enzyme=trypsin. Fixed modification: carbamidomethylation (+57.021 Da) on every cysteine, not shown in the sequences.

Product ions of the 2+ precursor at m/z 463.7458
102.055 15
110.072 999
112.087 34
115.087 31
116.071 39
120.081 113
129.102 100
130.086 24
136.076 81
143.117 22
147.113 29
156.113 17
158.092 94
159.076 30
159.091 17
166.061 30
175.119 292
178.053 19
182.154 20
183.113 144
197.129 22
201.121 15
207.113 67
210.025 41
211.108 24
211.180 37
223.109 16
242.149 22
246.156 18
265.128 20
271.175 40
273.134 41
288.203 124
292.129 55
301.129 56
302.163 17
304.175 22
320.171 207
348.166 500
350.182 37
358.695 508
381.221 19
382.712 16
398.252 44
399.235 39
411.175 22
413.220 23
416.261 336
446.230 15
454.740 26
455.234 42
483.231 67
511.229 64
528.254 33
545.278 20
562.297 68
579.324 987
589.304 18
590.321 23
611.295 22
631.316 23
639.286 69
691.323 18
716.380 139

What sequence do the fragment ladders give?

The neutral mass is 925.477 Da for the 2+ precursor at m/z 463.7458.

The y-ion series, read from the C-terminus, with a start of 19.018 (water plus a proton):
y1 175.119: +156.101 = R
y2 288.203: +113.084 = L/I
y3 416.261: +128.058 = Q
y4 579.324: +163.063 = Y
y5 716.380: +137.056 = H
Delta mass, final y ion to intact peptide (MH+): 210.10 = a gap, left open

Reading from the N-terminal end, the b series starts at a proton (1.007):
b? 211.108: +210.101 = a gap, left open
b? 348.166: +137.058 = H
b? 511.229: +163.063 = Y
b? 639.286: +128.057 = Q
The whole peptide (MH+ - H2O) lies 269.19 above the last b ion, matching maybe L/I + R; order not shown

These singly charged ions give only part of the sequence: <gap 210.101>HYQLR. L stands for leucine or isoleucine, which have the same mass.

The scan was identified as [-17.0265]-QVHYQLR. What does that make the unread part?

210.101: [-17.0265]-QV, 210.100 by calculation
Calculated mass 925.477 Da; observed 925.477 Da.

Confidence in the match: 99%
Fragment annotation: 175.119: y1 | 288.203: y2 | 416.261: y3 | 579.324: y4 | 716.380: y5 | 358.695: y5++ | 211.108: b2 | 348.166: b3 | 511.229: b4 | 639.286: b5 | 158.092: y1-NH3 | 271.175: y2-NH3 | 398.252: y3-H2O | 399.235: y3-NH3 | 562.297: y4-NH3 | 350.182: y5-NH3++ | 183.113: a2 | 320.171: a3 | 483.231: a4 | 611.295: a5 | 454.740: precursor-H2O++ | 455.234: precursor-NH3++ | 242.149: internal QL | 273.134: internal HY-CO | 292.129: internal YQ | 301.129: internal HY | 528.254: internal VHYQ | 110.072: immonium H | 112.087: immonium R-NH3 | 136.076: immonium Y